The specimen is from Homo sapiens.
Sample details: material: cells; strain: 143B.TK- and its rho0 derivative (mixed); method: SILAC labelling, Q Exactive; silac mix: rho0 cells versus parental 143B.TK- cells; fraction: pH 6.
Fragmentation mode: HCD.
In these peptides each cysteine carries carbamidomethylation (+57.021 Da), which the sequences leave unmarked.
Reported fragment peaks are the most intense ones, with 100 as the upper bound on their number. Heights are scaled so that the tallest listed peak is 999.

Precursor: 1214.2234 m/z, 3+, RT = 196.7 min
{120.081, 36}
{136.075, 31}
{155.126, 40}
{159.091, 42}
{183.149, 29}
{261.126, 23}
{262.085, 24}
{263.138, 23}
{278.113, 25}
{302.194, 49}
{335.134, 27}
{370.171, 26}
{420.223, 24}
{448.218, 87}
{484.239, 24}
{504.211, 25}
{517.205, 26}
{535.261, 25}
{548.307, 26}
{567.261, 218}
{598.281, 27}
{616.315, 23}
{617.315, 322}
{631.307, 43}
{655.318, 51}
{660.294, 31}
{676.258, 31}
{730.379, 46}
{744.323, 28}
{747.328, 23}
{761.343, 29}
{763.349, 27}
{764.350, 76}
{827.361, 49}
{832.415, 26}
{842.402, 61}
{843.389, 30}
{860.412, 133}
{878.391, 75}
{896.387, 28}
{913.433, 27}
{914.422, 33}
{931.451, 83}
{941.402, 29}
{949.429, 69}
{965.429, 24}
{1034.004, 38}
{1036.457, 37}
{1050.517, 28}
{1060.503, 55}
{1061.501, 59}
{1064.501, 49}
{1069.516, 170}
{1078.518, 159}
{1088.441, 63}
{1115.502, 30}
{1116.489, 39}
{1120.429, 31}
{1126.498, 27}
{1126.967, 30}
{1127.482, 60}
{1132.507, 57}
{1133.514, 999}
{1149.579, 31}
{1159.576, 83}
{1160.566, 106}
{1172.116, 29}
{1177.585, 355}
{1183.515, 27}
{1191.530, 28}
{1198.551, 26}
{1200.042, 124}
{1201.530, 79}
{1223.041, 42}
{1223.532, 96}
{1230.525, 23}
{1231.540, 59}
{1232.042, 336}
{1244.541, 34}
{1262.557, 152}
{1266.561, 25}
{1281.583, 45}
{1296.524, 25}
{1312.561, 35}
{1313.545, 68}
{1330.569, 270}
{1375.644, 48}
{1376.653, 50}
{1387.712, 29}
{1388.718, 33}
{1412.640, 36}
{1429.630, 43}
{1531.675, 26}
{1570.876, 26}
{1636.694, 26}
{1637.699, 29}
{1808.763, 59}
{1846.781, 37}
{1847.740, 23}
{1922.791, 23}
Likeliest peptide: IGYNPDTVAFVPISGWNGDNMLEPSANM[Oxidation]PWFKG, probability 0.70; alternatively IGYNPDTVAFVPISGWNGDNM[Oxidation]LEPSANMPWFKG, probability 0.20
The site of the modification is ambiguous.
Fragment matches (best match):
  1133.514 y10-NH3
  1177.585 b11
  567.261 y10-NH3^2
  1078.518 b10
  1262.557 y11-NH3
  860.412 b8
  1160.566 b11-NH3
  448.218 b4
  931.451 b9
  1159.576 b11-H2O
  764.350 y6-NH3
  878.391 y7-NH3
  949.429 y8-NH3
  842.402 b8-H2O
  1127.482 y20^2
  1061.501 b10-NH3
  1132.507 y10-H2O
  1060.503 b10-H2O
  655.318 int(PISGWN)
  1376.653 y12-NH3 isotope
  1375.644 y12-NH3
  631.307 int(PDTVAF)
  159.091 Imm-W
  1036.457 y9-NH3
  120.081 Imm-F
  914.422 b9-NH3
  1388.718 b13 isotope
  660.294 b6
  136.075 Imm-Y
  843.389 b8-NH3
  761.343 b7
  1387.712 b13
  744.323 b7-NH3
  896.387 y16-H2O^2
  1050.517 a10
  913.433 b9-H2O
  335.134 int(GYN)
  370.171 int(PSAN)
  517.205 int(PSANM[Oxidation])
  832.415 a8
  278.113 int(YN)
  262.085 int(NM[Oxidation])
  484.239 int(PDTVA)
  420.223 a4